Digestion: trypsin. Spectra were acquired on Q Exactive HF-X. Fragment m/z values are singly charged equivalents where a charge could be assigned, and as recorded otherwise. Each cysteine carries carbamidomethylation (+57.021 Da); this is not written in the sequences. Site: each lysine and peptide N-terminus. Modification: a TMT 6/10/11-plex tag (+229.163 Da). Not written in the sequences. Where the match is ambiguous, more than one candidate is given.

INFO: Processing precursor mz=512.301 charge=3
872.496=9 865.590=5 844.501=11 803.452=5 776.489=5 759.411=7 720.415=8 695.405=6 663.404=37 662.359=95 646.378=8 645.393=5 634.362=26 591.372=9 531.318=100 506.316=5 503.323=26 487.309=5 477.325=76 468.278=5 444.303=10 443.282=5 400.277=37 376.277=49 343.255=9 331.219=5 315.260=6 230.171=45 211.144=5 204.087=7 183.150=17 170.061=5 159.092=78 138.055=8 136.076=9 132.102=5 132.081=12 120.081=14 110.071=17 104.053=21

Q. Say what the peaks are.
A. 376.277 y1; 477.325 y2; 663.404 y3; 776.489 y4; 343.255 b1; 400.277 b2; 531.318 b3; 662.359 b4; 759.411 b5; 872.496 b6; 645.393 y3-18; 646.378 y3-17; 315.260 a1; 503.323 a3; 634.362 a4; 844.501 a6; 183.150 int. PL-28; 211.144 int. PL; 104.053 immonium M; 159.092 immonium W; 230.171 tag ion

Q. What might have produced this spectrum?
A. LGMMPLWTK
Confidence: high

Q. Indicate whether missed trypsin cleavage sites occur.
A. No missed cleavages.

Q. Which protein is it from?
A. Large ribosomal subunit protein uL3m (MRPL3, P09001), residues 104 to 112.

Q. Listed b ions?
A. b1, b2, b3, b4, b5 and b6.

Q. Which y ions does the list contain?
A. y1, y2, y3 and y4.